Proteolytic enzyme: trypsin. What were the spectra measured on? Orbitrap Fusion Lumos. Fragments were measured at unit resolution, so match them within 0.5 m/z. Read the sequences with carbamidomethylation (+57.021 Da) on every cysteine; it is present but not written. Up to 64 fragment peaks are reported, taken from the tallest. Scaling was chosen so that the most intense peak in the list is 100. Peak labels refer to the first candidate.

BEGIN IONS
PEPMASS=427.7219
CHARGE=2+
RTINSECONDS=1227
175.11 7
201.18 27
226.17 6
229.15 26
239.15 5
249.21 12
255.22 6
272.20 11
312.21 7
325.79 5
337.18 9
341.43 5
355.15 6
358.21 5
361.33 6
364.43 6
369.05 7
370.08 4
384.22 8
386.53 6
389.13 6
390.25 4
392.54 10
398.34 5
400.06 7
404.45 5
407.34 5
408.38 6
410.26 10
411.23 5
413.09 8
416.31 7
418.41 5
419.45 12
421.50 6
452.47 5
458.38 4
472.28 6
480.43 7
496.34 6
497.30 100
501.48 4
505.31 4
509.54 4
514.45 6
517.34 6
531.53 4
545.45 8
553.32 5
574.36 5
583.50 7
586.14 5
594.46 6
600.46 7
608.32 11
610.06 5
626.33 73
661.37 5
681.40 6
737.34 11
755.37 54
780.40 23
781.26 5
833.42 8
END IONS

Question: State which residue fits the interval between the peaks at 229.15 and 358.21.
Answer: The gap comes to 129.06. The residue that fits is glutamate (E), residue mass 129.04.

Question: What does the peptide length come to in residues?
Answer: It has 7 residues.

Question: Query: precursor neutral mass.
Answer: 853.429 Da, calculated as (m/z − 1.00728) × 2.

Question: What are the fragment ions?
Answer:
175.11 → y1 +R
272.20 → y2 +P
497.30 → y4 +PQ
249.21 → y4²⁺
626.33 → y5 +E
755.37 → y6 +E
229.15 → b2 +VE
358.21 → b3 +E
608.32 → y5-H2O
737.34 → y6-H2O
201.18 → a2

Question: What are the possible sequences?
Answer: VEEPQPR
Match confidence: 99%

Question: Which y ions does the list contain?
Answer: y1, y2, y4, y5 and y6.

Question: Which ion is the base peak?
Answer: It is y4 at m/z 497.30: the last 4 residues (PQPR), charge 1+.